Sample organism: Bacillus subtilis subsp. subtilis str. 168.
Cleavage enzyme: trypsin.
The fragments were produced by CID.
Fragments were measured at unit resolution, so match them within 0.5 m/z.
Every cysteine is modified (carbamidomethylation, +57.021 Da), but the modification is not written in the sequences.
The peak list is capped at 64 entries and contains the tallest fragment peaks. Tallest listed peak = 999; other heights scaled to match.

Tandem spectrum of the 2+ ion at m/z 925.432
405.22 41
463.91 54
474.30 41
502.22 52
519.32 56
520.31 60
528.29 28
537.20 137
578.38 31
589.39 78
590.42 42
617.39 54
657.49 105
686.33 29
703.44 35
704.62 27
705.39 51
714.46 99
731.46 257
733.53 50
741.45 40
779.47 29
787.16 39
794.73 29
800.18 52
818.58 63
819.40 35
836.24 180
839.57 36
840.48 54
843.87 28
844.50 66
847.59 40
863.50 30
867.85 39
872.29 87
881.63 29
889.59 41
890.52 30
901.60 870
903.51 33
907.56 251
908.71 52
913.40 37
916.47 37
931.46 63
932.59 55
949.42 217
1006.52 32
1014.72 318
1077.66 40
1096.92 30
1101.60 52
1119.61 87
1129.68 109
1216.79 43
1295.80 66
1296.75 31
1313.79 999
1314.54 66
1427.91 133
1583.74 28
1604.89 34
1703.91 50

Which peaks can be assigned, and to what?
mz,ion
731.46,y7
844.50,y8 +I
901.60,y9 +G
1014.72,y10 +I
1129.68,y11 +D
1216.79,y12 +S
1313.79,y13 +P
657.49,y13^2+
1427.91,y14 +N
839.57,y16^2+ +SY
537.20,b5
836.24,b8 +PSD
949.42,b9 +I
1006.52,b10 +G
1119.61,b11 +I
1604.89,b16
1703.91,b17 +V
1295.80,y13-18
405.22,b4-18
519.32,b5-18
520.31,b5-17
703.44,b7-18
931.46,b9-18
1101.60,b11-18
714.46,y7-17 or y14^2+
916.47,prec-18^2+

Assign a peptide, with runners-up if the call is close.
DGSYNPSDIGINNEGAVK
Estimated confidence: confident, 99%

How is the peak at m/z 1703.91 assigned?
Identity of m/z 1703.91: b17 - the first 17 residues (DGSYNPSDIGINNEGAV), charge 1+.

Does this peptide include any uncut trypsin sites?
None were missed.

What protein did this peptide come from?
Galactooligosaccharide-binding protein (ganS, O07009), residues 210 to 227.

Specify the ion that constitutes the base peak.
mz=1313.79; ion=y13; description=the last 13 residues (PSDIGINNEGAVK), charge 1+